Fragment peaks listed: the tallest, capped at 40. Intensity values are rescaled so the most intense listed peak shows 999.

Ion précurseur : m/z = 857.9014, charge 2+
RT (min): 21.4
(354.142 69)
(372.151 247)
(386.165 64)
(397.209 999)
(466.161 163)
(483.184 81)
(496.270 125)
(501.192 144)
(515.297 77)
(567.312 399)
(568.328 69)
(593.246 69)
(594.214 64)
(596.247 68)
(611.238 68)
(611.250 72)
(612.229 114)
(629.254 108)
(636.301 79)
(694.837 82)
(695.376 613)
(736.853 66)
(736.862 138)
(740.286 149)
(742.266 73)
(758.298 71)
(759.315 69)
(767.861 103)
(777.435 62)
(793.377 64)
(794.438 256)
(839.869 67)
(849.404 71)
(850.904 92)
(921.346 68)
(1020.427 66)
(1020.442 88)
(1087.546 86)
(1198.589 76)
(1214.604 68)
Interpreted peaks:
y3 +KSY	397.209
y4 +V	496.270
y5 +A	567.312
y6 +Q	695.376
y7 +V	794.438
y10 +QEY	1214.604
y13^2+ +NQE	793.377
b3 +ENQ	372.151
b4 +E	501.192
b5 +Q	629.254
b6 +E	758.298
b7 +Y	921.346
b8 +V	1020.427
b3-H2O	354.142
b4-H2O	483.184
b5-H2O	611.238
b5-NH3	612.229
b6-H2O	740.286
internal QEQ	386.165
Candidate: ENQEQEYVQAVKSY
Confidence in the match: very high
Lower-ranked matches: n/a
Chemical formula: C74H111N19O28; Monoisotopic mass: 1713.7846 Da; Mass error: +2.1 ppm; Intensity explained: 68%; Cleavages seen: 10 of 13; Protein's organism: Mus musculus; Observed mass: 1713.788 Da

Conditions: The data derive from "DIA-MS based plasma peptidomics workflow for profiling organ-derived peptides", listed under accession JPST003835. The material is from Mus musculus. Sample details: material: plasma; extract: endogenous peptide extract. The peptides were not produced by a protease digestion step. Analysis was carried out on timsTOF HT.